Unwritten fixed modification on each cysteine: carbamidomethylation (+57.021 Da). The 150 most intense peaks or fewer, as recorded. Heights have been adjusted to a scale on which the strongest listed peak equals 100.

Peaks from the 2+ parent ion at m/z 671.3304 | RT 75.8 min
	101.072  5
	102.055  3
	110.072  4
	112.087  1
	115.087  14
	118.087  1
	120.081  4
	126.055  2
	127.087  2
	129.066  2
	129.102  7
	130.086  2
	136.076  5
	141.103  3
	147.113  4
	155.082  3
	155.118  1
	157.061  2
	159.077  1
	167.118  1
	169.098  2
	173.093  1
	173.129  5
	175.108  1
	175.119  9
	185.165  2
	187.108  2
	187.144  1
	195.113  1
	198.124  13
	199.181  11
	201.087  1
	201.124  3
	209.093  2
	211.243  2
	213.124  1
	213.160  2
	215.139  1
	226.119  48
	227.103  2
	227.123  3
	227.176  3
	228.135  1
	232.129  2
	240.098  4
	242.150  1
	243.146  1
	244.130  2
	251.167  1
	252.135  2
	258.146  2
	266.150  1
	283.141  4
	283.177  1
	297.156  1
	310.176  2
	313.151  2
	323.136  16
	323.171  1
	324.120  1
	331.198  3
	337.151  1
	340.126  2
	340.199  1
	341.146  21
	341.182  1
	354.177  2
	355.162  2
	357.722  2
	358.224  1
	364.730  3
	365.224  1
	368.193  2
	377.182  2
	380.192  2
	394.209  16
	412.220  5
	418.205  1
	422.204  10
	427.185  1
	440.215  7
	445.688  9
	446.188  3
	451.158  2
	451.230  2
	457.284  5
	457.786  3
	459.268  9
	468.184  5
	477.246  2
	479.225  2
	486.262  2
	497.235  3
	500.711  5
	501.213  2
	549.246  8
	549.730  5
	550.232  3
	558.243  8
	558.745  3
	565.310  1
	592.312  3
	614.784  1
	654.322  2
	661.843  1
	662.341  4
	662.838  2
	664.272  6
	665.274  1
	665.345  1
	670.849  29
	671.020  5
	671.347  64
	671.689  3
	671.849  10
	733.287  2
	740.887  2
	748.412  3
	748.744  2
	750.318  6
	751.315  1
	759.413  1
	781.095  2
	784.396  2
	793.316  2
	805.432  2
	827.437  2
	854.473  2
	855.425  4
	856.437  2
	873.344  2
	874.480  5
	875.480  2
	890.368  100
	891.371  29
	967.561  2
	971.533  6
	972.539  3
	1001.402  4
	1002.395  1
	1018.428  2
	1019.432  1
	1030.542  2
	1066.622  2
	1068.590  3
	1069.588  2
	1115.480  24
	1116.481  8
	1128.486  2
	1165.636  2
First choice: ILPQPEDMNER
Chance of being right: 99%
Modified residues: none
Elemental formula: C56H92N16O20S
Calculated monoisotopic mass: 1340.6395 Da
Explained intensity: 34%
Cleavages seen: 9 of 10
Taxon: Homo sapiens
Ion assignments: y(7) (890.368) | y(7) M+1 (891.371) | y(9) (1115.480) | a(2) (199.181) | y(7)++ (445.688) | y(1) (175.119) | y(9) M+1 (1116.481) | y(9)++ (558.243) | y(4) (549.246) | y(5) (664.272) | imm(Q) (101.072) | y(9)-NH3++ (549.730) | y(8)-H2O++ (500.711) | y(8)-NH3 (1001.402) | b(2) (227.176) | imm(E) (102.055) | y(7)++ M+1 (446.188) | y(9)++ M+1 (558.745) | y(9)-NH3++ M+1 (550.232) | y(8) (1018.428) | y(6) (793.316) | y(7)-NH3 (873.344) | y(8)-H2O++ M+1 (501.213) | int QPE (355.162) | int PQP (323.171) | y(10)++ (614.784) | imm(R-NH3) (112.087) | y(3) (418.205) | y(5) M+1 (665.274) | int QPE-H2O (337.151) | y(8) M+1 (1019.432)

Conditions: Sample: Homo sapiens. The sample: material: stimulated saliva; extract: LysC and trypsin digest; method: nano-LC C18 reversed phase, Q Exactive HF, top12 DDA HCD. MS2 fragmentation method: HCD.